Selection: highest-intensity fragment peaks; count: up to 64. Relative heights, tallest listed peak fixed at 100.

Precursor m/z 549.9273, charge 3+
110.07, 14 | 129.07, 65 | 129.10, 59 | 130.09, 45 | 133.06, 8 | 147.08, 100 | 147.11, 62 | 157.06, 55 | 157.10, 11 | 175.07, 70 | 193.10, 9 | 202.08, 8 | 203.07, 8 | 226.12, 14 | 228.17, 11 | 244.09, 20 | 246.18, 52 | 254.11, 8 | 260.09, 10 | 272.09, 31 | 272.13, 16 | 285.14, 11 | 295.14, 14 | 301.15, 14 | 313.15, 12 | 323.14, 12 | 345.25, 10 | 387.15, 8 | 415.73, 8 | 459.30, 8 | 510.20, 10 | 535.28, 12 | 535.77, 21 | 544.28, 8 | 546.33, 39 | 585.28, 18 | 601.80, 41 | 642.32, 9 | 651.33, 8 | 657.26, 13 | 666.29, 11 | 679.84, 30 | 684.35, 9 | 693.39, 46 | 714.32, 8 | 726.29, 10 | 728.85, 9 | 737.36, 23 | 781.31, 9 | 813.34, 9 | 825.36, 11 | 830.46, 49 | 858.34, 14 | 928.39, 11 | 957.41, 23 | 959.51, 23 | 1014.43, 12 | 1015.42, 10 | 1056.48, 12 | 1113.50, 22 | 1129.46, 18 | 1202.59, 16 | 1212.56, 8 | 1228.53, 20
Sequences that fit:
#1 SSN[+0.9840]GVDQEHFSNVVK - confident
Modifications: deamidation on N3
Calculated monoisotopic mass: 1646.7536 Da
Error: +3.9 ppm
Explained intensity: 71%
Species: Homo sapiens
Neutral mass: 1646.760 Da
Order not fixed by the main ion series: none
Assigned peaks: a2 (147.08), b2 (175.07), y1 (147.11), y1-H2O (129.10), b2-H2O (157.06), y2 (246.18), y7 (830.46), y6 (693.39), y1-NH3 (130.09), y10++ (601.80), y5 (546.33), b3-H2O (272.09), y12++ (679.84), y8 (959.51), y13++ (737.36), y9-NH3++ (535.77), int DQ (244.09), y10 (1202.59), int N[+0.9840]GV (272.13), imm(H) (110.07), int SNV (301.15), y9-H2O++ (535.28), int GV (157.10), int HF (285.14), y2-H2O (228.17), int DQEH (510.20), y3 (345.25), int SN[+0.9840]G (260.09), y11-H2O++ (642.32), int N[+0.9840]GVD (387.15), int SN[+0.9840] (203.07), y4 (459.30), y7++ (415.73), int SN (202.08), y9++ (544.28), y11++ (651.33)

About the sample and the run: Origin (species): Homo sapiens. For these spectra the fragmentation method was HCD.